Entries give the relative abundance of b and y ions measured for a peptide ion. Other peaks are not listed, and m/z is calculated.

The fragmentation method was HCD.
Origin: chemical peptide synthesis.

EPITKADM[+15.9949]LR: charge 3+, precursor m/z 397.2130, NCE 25
[175.119, 3] [y1] [288.203, 3] [y2] [311.155, 1] [y5²⁺]
[375.202, 33] [y6²⁺] [425.726, 100] [y7²⁺] [435.238, 6] [y3]
[482.268, 43] [y8²⁺] [530.795, 2] [y9²⁺] [550.265, 9] [y4]
[621.302, 32] [y5] [749.397, 5] [y6] [850.445, 2] [y7]

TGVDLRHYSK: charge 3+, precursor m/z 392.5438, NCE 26
[147.113, 7] [y1] [159.076, 10] [b2] [234.145, 9] [y2]
[258.145, 2] [b3] [373.172, 3] [b4] [397.208, 5] [y3]
[402.230, 43] [y6²⁺] [459.743, 23] [y7²⁺] [509.277, 32] [y8²⁺]
[515.259, 2] [b9²⁺] [534.267, 2] [y4] [537.788, 100] [y9²⁺]
[690.368, 2] [y5] [803.452, 2] [y6] [918.479, 5] [y7]

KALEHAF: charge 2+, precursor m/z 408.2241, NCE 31
[166.086, 94] [y1] [200.139, 14] [b2] [237.123, 37] [y2]
[290.166, 98] [b5²⁺] [374.182, 100] [y3] [442.266, 47] [b4]
[503.225, 24] [y4] [579.325, 78] [b5] [616.309, 35] [y5]
[687.346, 94] [y6]